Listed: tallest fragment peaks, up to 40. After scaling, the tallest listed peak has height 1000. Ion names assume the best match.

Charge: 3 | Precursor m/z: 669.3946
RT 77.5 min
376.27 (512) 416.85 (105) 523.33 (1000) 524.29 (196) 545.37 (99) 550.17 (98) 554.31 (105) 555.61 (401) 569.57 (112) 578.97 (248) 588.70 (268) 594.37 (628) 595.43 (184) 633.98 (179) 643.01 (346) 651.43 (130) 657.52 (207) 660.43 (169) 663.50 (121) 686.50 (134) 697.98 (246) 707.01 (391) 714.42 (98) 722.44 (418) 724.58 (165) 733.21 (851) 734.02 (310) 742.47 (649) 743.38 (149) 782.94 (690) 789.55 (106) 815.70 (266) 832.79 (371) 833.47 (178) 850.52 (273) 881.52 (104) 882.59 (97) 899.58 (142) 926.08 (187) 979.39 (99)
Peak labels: 376.27 = y1 +K[+229.1629], 523.33 = y2 +F, 594.37 = y3 +A, 722.44 = y4 +Q, 850.52 = y5 +Q, 979.39 = y6 +E, 554.31 = y7++ +Q, 733.21 = y8++ +K[+229.1629], 789.55 = y9++ +L, 832.79 = y10++ +S, 555.61 = y10+++, 899.58 = b6, 578.97 = b8++ +QE, 643.01 = b9++ +Q, 707.01 = b10++ +Q, 742.47 = b11++ +A, 881.52 = b6-H2O, 633.98 = b9-H2O++, 697.98 = b10-H2O++, 663.50 = prec-H2O+++, 595.43 = y3 13C
Assignment: ELVSLK[+229.1629]QEQQAFK[+229.1629]
Match confidence: secure
Other candidates: none
Modified residues: a TMT 6/10/11-plex tag on K6 and a TMT 6/10/11-plex tag on K13
Elemental formula: C85[13C]8H154N20[15N]2O26
Monoisotopic mass: 2005.1614 Da
Error: +0.3 ppm
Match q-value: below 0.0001
Source protein: Cytoskeleton-associated protein 4 (CKAP4, Q07065)
Neutral mass: 2005.162 Da
Residues the ladder does not order: E1-V3

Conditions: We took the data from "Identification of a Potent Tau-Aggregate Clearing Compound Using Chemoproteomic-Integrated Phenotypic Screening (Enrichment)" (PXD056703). Sampled organism(s): Homo sapiens. Sample details: strain: SH-SY5Y; material: cell lysate; extract: streptavidin enrichment of probe-labelled proteins. Enzyme used for proteolysis: trypsin. Fragmentation: CID; instrument: Orbitrap Fusion Lumos. Fragment tolerance: 0.5 m/z.